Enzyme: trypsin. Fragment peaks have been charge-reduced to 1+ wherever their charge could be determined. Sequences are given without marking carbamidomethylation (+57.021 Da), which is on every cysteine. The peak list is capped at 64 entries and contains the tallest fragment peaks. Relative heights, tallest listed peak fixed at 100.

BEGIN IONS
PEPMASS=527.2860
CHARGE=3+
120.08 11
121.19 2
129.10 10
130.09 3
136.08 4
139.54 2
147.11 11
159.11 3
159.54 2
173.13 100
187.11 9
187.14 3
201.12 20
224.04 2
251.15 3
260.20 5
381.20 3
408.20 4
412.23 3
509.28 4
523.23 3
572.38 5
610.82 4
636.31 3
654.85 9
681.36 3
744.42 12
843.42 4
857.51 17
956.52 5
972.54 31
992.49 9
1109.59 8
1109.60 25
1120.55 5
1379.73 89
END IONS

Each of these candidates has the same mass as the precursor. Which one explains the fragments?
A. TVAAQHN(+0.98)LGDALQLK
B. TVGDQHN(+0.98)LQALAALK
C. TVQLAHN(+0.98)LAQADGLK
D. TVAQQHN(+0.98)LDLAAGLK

The answer is A.

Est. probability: 0.99
Annotation:
* 173.13 = a2
* 1379.73 = y13
* 972.54 = y9
* 1109.60 = y10
* 201.12 = b2
* 857.51 = y8
* 744.42 = y7
* 147.11 = y1
* 129.10 = y1-H2O
* 654.85 = y12 2+
* 260.20 = y2
* 572.38 = y5
* 610.82 = y11-NH3 2+
* 681.36 = y13-H2O 2+
* 130.09 = y1-NH3